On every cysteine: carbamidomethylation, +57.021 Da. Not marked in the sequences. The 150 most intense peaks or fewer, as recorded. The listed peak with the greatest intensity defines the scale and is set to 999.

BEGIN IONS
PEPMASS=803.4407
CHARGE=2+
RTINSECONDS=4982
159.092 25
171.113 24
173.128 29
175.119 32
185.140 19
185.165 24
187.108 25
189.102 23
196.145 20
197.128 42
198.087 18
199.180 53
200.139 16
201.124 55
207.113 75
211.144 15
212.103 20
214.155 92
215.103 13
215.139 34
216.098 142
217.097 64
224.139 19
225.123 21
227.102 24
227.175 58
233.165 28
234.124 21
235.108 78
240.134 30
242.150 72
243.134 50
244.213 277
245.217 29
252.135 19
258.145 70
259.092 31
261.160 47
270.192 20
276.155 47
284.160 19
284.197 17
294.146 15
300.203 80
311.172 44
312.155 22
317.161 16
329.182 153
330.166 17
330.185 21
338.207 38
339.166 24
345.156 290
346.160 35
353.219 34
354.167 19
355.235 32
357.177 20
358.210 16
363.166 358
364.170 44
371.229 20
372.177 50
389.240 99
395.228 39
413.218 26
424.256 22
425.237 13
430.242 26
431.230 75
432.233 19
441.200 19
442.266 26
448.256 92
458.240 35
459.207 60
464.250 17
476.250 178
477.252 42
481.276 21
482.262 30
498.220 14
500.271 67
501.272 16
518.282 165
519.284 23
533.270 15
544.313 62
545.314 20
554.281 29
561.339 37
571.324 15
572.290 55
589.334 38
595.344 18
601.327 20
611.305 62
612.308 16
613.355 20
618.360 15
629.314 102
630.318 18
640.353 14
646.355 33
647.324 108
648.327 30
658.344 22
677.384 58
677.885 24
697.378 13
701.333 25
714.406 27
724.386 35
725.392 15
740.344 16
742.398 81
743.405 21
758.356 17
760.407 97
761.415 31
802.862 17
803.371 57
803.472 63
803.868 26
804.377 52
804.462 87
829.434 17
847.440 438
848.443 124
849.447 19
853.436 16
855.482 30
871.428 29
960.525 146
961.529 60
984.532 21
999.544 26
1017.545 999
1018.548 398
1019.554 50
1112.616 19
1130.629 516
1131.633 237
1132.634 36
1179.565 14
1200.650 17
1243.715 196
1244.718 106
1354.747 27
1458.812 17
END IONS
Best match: FSQLLGISLEELEK 0.99
Chemical formula: C73H120N16O24
Theoretical neutral mass: 1604.8661 Da
Error: +0.4 ppm
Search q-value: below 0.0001
Protein match: Proteasome regulatory subunit, putative (EHI_136180, C4M298)
Location: 371-384
Species: Entamoeba histolytica
Identified fragments: 171.11: int(LG), 173.13: int(IS-CO), 198.09: int(SQ-H2O), 199.18: int(LL-CO), 201.12: int(IS), 207.11: a(2), 214.16: int(QL-CO), 215.14: int(LE-CO), 216.10: int(SQ), 217.10: b(2)-H2O, 225.12: int(LE-H2O), 227.18: int(LL), 235.11: b(2), 242.15: int(QL), 243.13: int(LE), 258.15: y(2)-H2O, 259.09: int(EE), 276.16: y(2), 284.20: int(LLG), 311.17: int(SQL-H2O), 312.16: int(SLE-H2O), 329.18: int(SQL), 330.17: int(SLE), 330.19: int(SQL) iso1, 345.16: b(3)-H2O, 346.16: b(3)-H2O iso1, 354.17: int(LEE-H2O), 355.24: int(QLL), 363.17: b(3), 364.17: b(3) iso1, 371.23: y(3)-H2O, 372.18: int(LEE), 389.24: y(3), 442.27: int(SQLL), 448.26: a(4), 458.24: b(4)-H2O, 459.21: int(SLEE), 476.25: b(4), 477.25: b(4) iso1, 500.27: y(4)-H2O, 501.27: y(4)-H2O iso1, 518.28: y(4), 519.28: y(4) iso1, 561.34: a(5), 571.32: b(5)-H2O, 589.33: b(5), 613.36: y(11)-H2O++, 618.36: a(6), 629.31: y(5)-H2O, 630.32: y(5)-H2O iso1, 646.36: b(6), 647.32: y(5), 648.33: y(5) iso1, 677.38: y(12)-H2O++, 677.89: y(12)-H2O++ iso1, 742.40: y(6)-H2O, 743.41: y(6)-H2O iso1, 760.41: y(6), 761.42: y(6) iso1, 847.44: y(7), 848.44: y(7) iso1, 849.45: y(7) iso2, 960.53: y(8), 961.53: y(8) iso1, 999.54: y(9)-H2O, 1017.55: y(9), 1018.55: y(9) iso1, 1019.55: y(9) iso2, 1112.62: y(10)-H2O, 1130.63: y(10), 1131.63: y(10) iso1, 1132.63: y(10) iso2, 1243.72: y(11), 1244.72: y(11) iso1, 1354.75: y(12)-NH3, 1458.81: y(13)

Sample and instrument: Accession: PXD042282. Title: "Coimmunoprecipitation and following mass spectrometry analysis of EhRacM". Biological source: Entamoeba histolytica HM-1:IMSS. The sample: strain: HM-1:IMSS; material: trophozoites; genotype: empty vector (pEhEx-HA mock); treatment: DSP crosslinking; medium: BIS medium; extract: anti-HA co-immunoprecipitation eluate. Digestion: trypsin. Acquisition instrument: Orbitrap Fusion Lumos.